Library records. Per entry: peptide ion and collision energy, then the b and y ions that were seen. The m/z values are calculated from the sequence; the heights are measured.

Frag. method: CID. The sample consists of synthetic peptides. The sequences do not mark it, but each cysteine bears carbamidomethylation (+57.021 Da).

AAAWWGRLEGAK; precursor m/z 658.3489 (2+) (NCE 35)
214.12 6 = b3; 218.15 2 = y2; 275.17 32 = y3; 365.71 1 = y7^2; 400.20 19 = b4; 400.20 19 = b7^2; 404.21 7 = y4; 458.75 9 = y8^2; 517.30 9 = y5; 521.27 2 = b9^2;
549.78 4 = b10^2; 551.79 63 = y9^2; 585.30 6 = b11^2; 586.28 10 = b5; 587.31 77 = y10^2; 622.83 16 = y11^2; 643.30 2 = b6; 673.40 6 = y6; 730.42 75 = y7; 799.40 14 = b7;
912.48 14 = b8; 916.50 100 = y8; 1041.53 67 = b9; 1098.55 12 = b10; 1102.58 17 = y9; 1169.59 50 = b11; 1173.62 7 = y10; 1244.65 1 = y11

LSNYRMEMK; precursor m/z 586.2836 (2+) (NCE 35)
201.12 2 = b2; 278.15 36 = y2; 315.17 1 = b3; 383.19 1 = b6^2; 407.20 1 = y3; 429.20 1 = y6^2; 447.71 2 = b7^2; 478.23 4 = b4; 486.23 19 = y7^2; 513.23 2 = b8^2;
529.74 25 = y8^2; 538.24 5 = y4; 634.33 5 = b5; 694.34 8 = y5; 765.37 5 = b6; 857.40 6 = y6; 894.41 100 = b7; 971.44 8 = y7; 1025.45 34 = b8; 1058.48 4 = y8

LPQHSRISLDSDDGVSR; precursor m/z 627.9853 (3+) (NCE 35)
175.12 1 = y1; 181.11 1 = y3^2; 211.14 3 = b2; 262.15 3 = y2; 267.14 1 = y5^2; 282.15 1 = b5^2; 339.20 3 = b3; 360.20 8 = b6^2; 361.22 2 = y3; 368.17 2 = y7^2;
416.74 6 = b7^2; 418.24 32 = y4; 425.68 2 = y8^2; 460.26 23 = b8^2; 476.26 6 = b4; 482.22 4 = y9^2; 516.80 15 = b9^2; 533.27 25 = y5; 563.29 4 = b5; 574.31 27 = b10^2;
582.28 2 = y11^2; 617.83 6 = b11^2; 648.29 11 = y6; 660.33 6 = y12^2; 675.34 16 = b12^2; 703.85 38 = y13^2; 719.39 3 = b6; 732.86 22 = b13^2; 735.33 34 = y7; 761.37 6 = b14^2;
772.38 100 = y14^2; 810.90 8 = b15^2; 832.48 4 = b7; 836.41 56 = y15^2; 850.35 24 = y8; 884.93 28 = y16^2; 919.51 2 = b8; 963.44 8 = y9; 1032.59 2 = b9; 1050.47 6 = y10;
1147.62 1 = b10; 1163.55 1 = y11; 1319.66 1 = y12

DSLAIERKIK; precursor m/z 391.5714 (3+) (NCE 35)
147.11 17 = y1; 203.07 16 = b2; 260.20 8 = y2; 272.70 7 = y4^2; 316.15 8 = b3; 337.22 10 = y5^2; 387.19 1 = b4; 393.76 5 = y6^2; 429.28 99 = y7^2; 457.26 10 = b8^2;
485.82 100 = y8^2; 500.27 11 = b5; 513.80 23 = b9^2; 529.34 17 = y9^2; 544.39 6 = y4; 629.31 3 = b6; 673.44 1 = y5; 785.42 1 = b7; 786.52 1 = y6; 857.56 1 = y7;
913.51 1 = b8

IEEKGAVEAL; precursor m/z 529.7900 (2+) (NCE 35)
203.14 13 = y2; 243.13 18 = b2; 279.15 1 = b5^2; 332.18 9 = y3; 344.21 2 = y7^2; 364.20 1 = b7^2; 372.18 9 = b3; 428.72 10 = b8^2; 431.25 6 = y4; 464.24 100 = b9^2;
473.25 37 = y9^2; 500.27 12 = b4; 502.29 11 = y5; 557.29 4 = b5; 559.31 3 = y6; 628.33 7 = b6; 687.40 8 = y7; 727.40 28 = b7; 816.45 31 = y8; 856.44 33 = b8;
927.48 26 = b9; 945.49 5 = y9

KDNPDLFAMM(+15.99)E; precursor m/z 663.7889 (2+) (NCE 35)
244.13 1 = b2; 295.10 32 = y2; 342.17 1 = b6^2; 358.17 7 = b3; 426.14 24 = y3; 451.22 1 = b8^2; 455.22 1 = b4; 497.17 57 = y4; 516.74 8 = b9^2; 570.25 10 = b5;
590.26 71 = b10^2; 644.24 51 = y5; 683.34 50 = b6; 757.33 9 = y6; 830.40 100 = b7; 872.35 2 = y7; 901.44 40 = b8; 969.41 14 = y8; 1032.48 42 = b9; 1083.45 2 = y9;
1179.52 9 = b10; 1198.48 1 = y10

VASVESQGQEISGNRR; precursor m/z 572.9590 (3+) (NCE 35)
166.11 1 = y2^2; 171.11 3 = b2; 175.12 1 = y1; 223.14 1 = y3^2; 251.65 1 = y4^2; 258.14 2 = b3; 295.16 1 = y5^2; 331.22 1 = y2; 351.70 1 = y6^2; 357.21 1 = b4;
416.23 1 = y7^2; 445.26 1 = y3; 480.25 1 = y8^2; 486.26 3 = b5; 502.28 1 = y4; 572.79 1 = y10^2; 573.29 1 = b6; 589.32 1 = y5; 616.31 22 = y11^2; 680.83 48 = y12^2;
701.35 1 = b7; 702.40 1 = y6; 730.37 13 = y13^2; 758.37 1 = b8; 773.88 100 = y14^2; 809.40 12 = y15^2; 831.44 1 = y7; 886.43 1 = b9; 959.50 1 = y8; 1015.47 1 = b10;
1016.52 1 = y9; 1128.55 1 = b11; 1215.59 1 = b12

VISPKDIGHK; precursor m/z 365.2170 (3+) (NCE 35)
142.59 1 = y2^2; 147.11 1 = y1; 171.10 1 = y3^2; 213.16 11 = b2; 227.64 4 = y4^2; 263.17 1 = b5^2; 284.17 1 = y2; 285.16 1 = y5^2; 300.19 1 = b3; 320.69 1 = b6^2;
341.19 1 = y3; 349.20 2 = y6^2; 377.23 1 = b7^2; 397.73 2 = y7^2; 441.25 100 = y8^2; 454.28 1 = y4; 474.27 2 = b9^2; 497.79 10 = y9^2; 525.34 1 = b5; 569.30 1 = y5;
640.37 1 = b6; 697.40 1 = y6; 753.45 1 = b7; 794.45 1 = y7; 810.47 1 = b8

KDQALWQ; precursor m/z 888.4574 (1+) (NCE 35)
333.16 3 = y2; 372.19 2 = b3; 443.22 4 = b4; 446.24 1 = y3; 517.28 1 = y4; 556.31 36 = b5; 645.34 4 = y5; 742.39 100 = b6; 760.36 5 = y6

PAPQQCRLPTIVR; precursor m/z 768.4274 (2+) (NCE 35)
266.15 1 = b3; 274.19 5 = y2; 387.27 7 = y3; 394.21 4 = b4; 419.70 1 = b7^2; 427.78 1 = y7^2; 476.25 2 = b8^2; 488.32 4 = y4; 507.80 3 = y8^2; 522.27 3 = b5;
524.77 5 = b9^2; 571.83 10 = y9^2; 575.30 17 = b10^2; 585.37 68 = y5; 631.84 20 = b11^2; 635.86 9 = y10^2; 681.37 14 = b12^2; 682.30 7 = b6; 684.38 100 = y11^2; 698.46 50 = y6;
719.90 30 = y12^2; 838.40 39 = b7; 854.56 7 = y7; 951.48 24 = b8; 1014.59 4 = y8; 1048.54 3 = b9; 1142.65 2 = y9; 1149.58 8 = b10; 1262.67 10 = b11; 1270.70 2 = y10;
1361.74 73 = b12; 1367.76 1 = y11; 1438.79 1 = y12